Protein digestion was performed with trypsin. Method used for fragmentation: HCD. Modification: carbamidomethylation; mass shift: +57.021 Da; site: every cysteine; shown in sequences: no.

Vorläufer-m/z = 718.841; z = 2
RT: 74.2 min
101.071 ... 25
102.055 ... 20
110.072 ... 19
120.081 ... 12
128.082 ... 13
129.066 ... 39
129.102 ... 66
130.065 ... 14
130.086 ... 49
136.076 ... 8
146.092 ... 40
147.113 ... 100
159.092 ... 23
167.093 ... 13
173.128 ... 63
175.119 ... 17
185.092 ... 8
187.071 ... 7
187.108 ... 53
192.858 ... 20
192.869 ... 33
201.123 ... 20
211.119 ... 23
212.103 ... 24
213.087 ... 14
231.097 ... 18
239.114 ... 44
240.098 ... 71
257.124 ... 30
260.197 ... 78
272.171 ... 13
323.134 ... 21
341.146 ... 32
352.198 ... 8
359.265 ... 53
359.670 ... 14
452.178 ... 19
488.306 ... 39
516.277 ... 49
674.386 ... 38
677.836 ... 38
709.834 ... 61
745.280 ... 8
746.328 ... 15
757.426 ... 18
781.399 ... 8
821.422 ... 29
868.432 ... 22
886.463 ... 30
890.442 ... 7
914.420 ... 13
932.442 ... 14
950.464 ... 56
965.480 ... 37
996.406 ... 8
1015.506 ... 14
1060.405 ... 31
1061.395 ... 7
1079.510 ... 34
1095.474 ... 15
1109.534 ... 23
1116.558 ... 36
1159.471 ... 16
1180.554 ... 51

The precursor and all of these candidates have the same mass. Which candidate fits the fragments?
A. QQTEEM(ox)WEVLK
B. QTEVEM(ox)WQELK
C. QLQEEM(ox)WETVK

QQTEEM(ox)WEVLK, candidate A. b and y ions matched: 10 for A, 3 for B and 1 for C.

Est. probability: 99%
Assignments:
101.071: a1
102.055: immonium E
129.102: y1-H2O
130.086: y1-NH3
147.113: y1
159.092: immonium W
213.087: int. TE-H2O
231.097: int. TE
239.114: b2-H2O
240.098: b2-NH3
257.124: b2
260.197: y2
341.146: b3-NH3
359.265: y3
488.306: y4
674.386: y5
709.834: precursor-H2O++
745.280: b6-H2O
757.426: y6-CH4SO
821.422: y6
886.463: y7-CH4SO
950.464: y7
1015.506: y8-CH4SO
1060.405: b8-H2O
1061.395: b8-NH3
1079.510: y8
1116.558: y9-CH4SO
1159.471: b9-H2O
1180.554: y9